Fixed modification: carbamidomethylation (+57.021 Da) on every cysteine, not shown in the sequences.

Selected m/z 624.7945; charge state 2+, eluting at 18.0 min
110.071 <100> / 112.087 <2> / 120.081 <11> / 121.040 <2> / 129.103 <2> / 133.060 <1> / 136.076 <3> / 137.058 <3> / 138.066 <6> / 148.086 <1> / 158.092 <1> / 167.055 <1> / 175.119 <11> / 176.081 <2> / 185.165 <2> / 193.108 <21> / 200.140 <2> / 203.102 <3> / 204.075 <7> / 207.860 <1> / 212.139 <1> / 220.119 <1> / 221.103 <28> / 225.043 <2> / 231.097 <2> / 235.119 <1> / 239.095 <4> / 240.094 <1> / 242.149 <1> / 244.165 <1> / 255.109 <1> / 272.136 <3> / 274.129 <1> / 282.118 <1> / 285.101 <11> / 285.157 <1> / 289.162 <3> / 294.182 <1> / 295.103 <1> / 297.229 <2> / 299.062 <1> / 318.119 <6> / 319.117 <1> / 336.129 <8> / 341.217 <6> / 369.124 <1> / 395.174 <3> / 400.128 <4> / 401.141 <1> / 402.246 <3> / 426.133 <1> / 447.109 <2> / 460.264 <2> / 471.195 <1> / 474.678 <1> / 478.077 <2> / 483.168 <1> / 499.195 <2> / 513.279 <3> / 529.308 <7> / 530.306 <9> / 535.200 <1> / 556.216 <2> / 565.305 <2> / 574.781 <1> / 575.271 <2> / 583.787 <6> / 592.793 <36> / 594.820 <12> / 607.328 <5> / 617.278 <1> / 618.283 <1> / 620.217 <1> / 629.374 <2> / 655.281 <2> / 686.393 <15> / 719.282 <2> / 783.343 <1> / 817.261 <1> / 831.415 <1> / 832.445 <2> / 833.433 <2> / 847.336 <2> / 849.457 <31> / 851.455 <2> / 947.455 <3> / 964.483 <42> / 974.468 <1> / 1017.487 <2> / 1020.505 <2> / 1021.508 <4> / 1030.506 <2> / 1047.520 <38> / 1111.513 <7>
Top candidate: HM(+15.99)DYGVQLNR
ID confidence: 99%
Formula: C52H81N17O17S
Error: +2.2 ppm
Intensity explained: 70%
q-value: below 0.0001
Measured neutral mass: 1247.574 Da
Ions assigned: immonium H (110.071); immonium R-NH3 (112.087); immonium Y (136.076); y1-NH3 (158.092); y1 (175.119); b2-CH4SO (221.103); QL internal (242.149); y2-NH3 (272.136); b2 (285.101); GVQ internal (285.157); y2 (289.162); b3-CH4SO (336.129); VQL internal (341.217); b3 (400.128); y3 (402.246); M(+15.99)DY internal (426.133); b4-CH4SO (499.195); y4-NH3 (513.279); y4 (530.306); b5-CH4SO (556.216); precursor-CH4SO++ (592.793); b5 (620.217); y5 (629.374); b6-CH4SO (655.281); y6 (686.393); b6 (719.282); b7-CH4SO (783.343); b7 (847.336); y7 (849.457); y8-NH3 (947.455); y8 (964.483); y9-CH4SO (1047.520); y9 (1111.513)

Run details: The sample was digested using trypsin. Note that the data were acquired on Q Exactive with HCD fragmentation.